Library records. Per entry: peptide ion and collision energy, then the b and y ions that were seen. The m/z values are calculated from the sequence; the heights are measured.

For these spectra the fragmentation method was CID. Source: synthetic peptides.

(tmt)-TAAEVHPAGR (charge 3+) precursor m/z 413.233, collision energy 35
175.119/5 y1
200.619/5 y4^2
232.140/2 y2
269.148/11 y5^2
303.178/4 y3
318.682/41 y6^2
331.218/2 b1
383.204/5 y7^2
400.230/100 y4
402.255/8 b2
419.735/6 b6^2
454.241/2 y9^2
468.261/2 b7^2
473.292/4 b3
503.780/1 b8^2
532.290/3 b9^2
537.289/7 y5
602.335/35 b4
636.358/5 y6
701.403/38 b5
838.462/1 b6

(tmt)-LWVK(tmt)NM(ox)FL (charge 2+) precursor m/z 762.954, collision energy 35
279.170/1 y2
343.254/38 b1
493.334/28 b4^2
529.334/30 b2
540.249/1 y4
550.355/23 b5^2
591.831/53 y7^2
623.873/54 b6^2
628.402/30 b3
697.407/100 b7^2
897.507/26 y5
985.660/11 b4
996.575/21 y6
1099.703/4 b5
1182.654/40 y7

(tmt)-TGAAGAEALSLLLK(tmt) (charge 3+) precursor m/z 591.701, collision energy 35
376.276/100 y1
489.360/69 y2
493.844/10 y7^2
530.314/12 b4
558.365/5 y8^2
602.444/25 y3
658.372/2 b6
715.528/5 y4
721.943/2 y13^2
802.560/2 y5
858.452/3 b8
971.536/2 b9

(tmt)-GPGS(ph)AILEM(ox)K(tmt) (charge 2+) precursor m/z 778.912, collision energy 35
287.192/21 b1
376.276/53 y1
384.244/2 b2
441.266/11 b3
475.283/3 y6^2
523.311/39 y2
558.782/1 y7^2
587.293/15 y8^2
608.264/5 b4
635.819/10 y9^2
652.354/37 y3
679.301/5 b5
765.438/47 y4
792.385/28 b6
878.522/19 y5
905.469/25 b7
949.559/100 y6
1034.512/38 b8
1116.557/10 y7
1173.579/11 y8
1181.547/14 b9
1270.632/19 y9

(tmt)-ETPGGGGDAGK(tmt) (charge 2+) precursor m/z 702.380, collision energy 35
338.695/1 y5^2
359.213/41 b1
376.276/15 y1
395.716/2 y7^2
424.227/3 y8^2
433.297/14 y2
460.260/51 b2
472.754/16 y9^2
504.334/93 y3
523.277/11 y10^2
614.335/9 b4
619.361/9 y4
671.356/57 b5
676.383/12 y5
728.378/5 b6
733.404/10 y6
785.399/3 b7
790.426/12 y7
847.447/16 y8
900.426/79 b8
944.500/100 y9
971.463/6 b9
1028.485/7 b10
1045.548/27 y10

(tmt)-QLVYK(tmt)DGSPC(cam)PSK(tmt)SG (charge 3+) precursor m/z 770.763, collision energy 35
358.229/15 b1
471.313/15 b2
481.252/4 y7^2
520.329/4 y3
545.855/8 b5^2
570.381/16 b3
603.368/100 b6^2
607.361/3 y4
631.879/17 b7^2
675.395/62 b8^2
704.414/49 y5
723.922/4 b9^2
733.445/15 b4
789.422/5 y11^2
803.937/20 b10^2
864.445/7 y6
870.953/30 y12^2
895.979/3 b12^2
920.487/23 y13^2
961.497/50 y7
977.029/22 y14^2
1048.529/12 y8
1090.703/2 b5
1105.551/52 y9
1205.729/6 b6
1220.578/6 y10
1262.751/2 b7
1349.783/7 b8

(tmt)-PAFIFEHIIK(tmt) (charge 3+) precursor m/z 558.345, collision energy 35
370.255/11 y4^2
376.276/20 y1
434.776/2 y5^2
489.360/68 y2
508.311/1 y6^2
536.295/100 b7^2
545.328/5 b3
592.837/35 b8^2
602.444/29 y3
649.379/9 b9^2
658.413/11 b4
673.905/1 y9^2
739.503/4 y4
805.481/6 b5
934.524/26 b6
1071.583/2 b7